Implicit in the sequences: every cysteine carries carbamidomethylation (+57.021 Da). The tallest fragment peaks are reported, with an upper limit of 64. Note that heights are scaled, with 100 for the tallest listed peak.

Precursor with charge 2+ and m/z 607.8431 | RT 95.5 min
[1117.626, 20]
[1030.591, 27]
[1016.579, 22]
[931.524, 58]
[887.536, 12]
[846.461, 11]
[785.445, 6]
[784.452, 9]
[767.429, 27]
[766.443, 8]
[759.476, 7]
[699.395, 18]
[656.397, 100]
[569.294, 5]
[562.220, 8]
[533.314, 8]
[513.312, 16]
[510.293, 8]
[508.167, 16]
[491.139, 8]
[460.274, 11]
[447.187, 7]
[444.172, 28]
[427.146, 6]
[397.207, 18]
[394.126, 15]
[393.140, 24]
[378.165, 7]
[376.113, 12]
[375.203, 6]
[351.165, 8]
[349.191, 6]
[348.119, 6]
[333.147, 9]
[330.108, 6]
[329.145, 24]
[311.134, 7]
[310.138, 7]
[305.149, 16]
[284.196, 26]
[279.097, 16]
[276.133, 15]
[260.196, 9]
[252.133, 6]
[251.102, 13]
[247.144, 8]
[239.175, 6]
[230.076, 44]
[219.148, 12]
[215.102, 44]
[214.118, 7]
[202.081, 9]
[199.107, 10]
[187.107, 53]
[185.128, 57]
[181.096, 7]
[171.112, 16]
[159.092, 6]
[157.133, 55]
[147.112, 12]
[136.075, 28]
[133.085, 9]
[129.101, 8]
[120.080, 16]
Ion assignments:
* 129.101 = y1-H2O
* 147.112 = y1
* 171.112 = a2
* 181.096 = b2-H2O
* 199.107 = b2
* 310.138 = b3-H2O
* 349.191 = y3
* 533.314 = y5
* 569.294 = b6
* 759.476 = y7
* 887.536 = y9
* 1016.579 = y10
* 1117.626 = y11
Assignment: PTEGALIALAMK 90%
PTMs: none | Elemental formula: C54H95N13O16S | Calculated monoisotopic mass: 1213.6740 Da | Precursor error: -2.0 ppm | Matched intensity: 13% | Bonds covered: 8 of 11 | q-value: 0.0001 | Protein match: Calcium-transporting ATPase type 2C member 1 (ATP2C1, P98194) | Species: Homo sapiens | Precursor neutral mass: 1213.672 Da

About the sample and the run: The sample was prepared from Homo sapiens. The sample: material: retinal pigment epithelium, organelle-enriched fraction; clinical group: no AMD (Minnesota Grading System stage 1). The proteins were cleaved with trypsin. The instrument used was Orbitrap Fusion Lumos.